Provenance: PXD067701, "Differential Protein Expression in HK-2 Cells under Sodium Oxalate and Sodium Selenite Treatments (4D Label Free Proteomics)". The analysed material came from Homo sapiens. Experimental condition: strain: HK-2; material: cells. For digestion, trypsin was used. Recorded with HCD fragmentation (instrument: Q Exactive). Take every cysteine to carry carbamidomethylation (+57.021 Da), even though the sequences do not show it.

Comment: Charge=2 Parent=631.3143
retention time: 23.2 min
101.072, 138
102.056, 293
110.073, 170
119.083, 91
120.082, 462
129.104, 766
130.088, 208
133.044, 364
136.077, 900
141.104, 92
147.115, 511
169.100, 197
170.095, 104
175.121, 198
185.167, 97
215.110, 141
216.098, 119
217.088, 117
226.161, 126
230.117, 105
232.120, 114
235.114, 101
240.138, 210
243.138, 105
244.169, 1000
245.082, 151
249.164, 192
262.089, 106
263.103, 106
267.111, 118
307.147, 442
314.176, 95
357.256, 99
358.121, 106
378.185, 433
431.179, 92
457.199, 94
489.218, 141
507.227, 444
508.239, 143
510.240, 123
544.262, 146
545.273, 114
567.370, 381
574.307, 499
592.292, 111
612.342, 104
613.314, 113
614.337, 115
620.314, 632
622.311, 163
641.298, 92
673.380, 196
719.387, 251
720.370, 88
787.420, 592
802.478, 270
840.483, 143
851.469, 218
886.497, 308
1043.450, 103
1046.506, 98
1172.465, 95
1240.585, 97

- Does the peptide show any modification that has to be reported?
  No, there is none to report.

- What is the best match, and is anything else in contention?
  GGTCVNVGCIPK
Confidence in the match: 99%

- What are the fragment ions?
  y1+	147.115
y2+	244.169
y3+	357.256
y5+	574.307
y6+	673.380
y7+	787.420
y8+	886.497
y9+	1046.506
b3+	216.098
y1-H2O+	129.104
y1-NH3+	130.088
b4-H2O+	358.121
b5-H2O+	457.199
precursor-H2O++	622.311
int NVGC	431.179
imm. C(cam)	133.044